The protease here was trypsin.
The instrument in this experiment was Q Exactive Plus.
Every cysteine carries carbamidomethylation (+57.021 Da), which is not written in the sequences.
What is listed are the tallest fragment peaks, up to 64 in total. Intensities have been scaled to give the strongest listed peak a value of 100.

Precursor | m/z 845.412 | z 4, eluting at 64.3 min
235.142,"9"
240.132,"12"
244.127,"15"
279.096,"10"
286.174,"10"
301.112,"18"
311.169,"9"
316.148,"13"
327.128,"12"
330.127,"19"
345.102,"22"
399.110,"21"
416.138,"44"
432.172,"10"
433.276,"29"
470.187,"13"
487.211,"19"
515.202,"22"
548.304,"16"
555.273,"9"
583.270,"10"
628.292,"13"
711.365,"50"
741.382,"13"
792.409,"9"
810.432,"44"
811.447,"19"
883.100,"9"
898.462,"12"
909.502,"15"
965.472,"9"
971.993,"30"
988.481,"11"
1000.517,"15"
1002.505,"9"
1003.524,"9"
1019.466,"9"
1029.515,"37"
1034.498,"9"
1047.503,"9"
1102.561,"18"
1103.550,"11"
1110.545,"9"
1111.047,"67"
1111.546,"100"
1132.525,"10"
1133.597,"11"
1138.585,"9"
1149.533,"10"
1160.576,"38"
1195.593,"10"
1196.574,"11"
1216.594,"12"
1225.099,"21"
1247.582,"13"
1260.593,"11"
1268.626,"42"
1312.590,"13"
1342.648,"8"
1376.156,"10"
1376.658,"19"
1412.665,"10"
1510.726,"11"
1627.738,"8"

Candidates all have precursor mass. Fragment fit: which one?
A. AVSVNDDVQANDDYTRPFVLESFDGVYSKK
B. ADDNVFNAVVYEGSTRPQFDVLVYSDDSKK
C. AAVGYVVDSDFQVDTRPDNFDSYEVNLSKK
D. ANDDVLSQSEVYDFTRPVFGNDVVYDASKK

Option D. Matching b and y ions: 1 for A, 4 for B, 0 for C and 21 for D.

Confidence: 99%
What each peak is: y19++ 13C at 1111.546 | y19++ at 1111.047 | y6 at 711.365 | b4 at 416.138 | y7 at 810.432 | y22++ at 1268.626 | y20++ at 1160.576 | y18++ at 1029.515 | y17++ at 971.993 | y4 at 433.276 | internal NDD at 345.102 | b5 at 515.202 | y21++ at 1225.099 | b4-NH3 at 399.110 | y24++ 13C at 1376.658 | internal DDV at 330.127 | a5 at 487.211 | b3 at 301.112 | y5 at 548.304 | y8 at 909.502 | internal SEV at 316.148 | b6 at 628.292 | y21-NH3++ at 1216.594 | y16++ at 898.462 | y26+++ at 988.481 | internal YD at 279.096 | internal SQSE at 432.172 | y11 at 1195.593 | y24++ at 1376.156 | y7-H2O at 792.409 | y10 at 1138.585 | y12 at 1342.648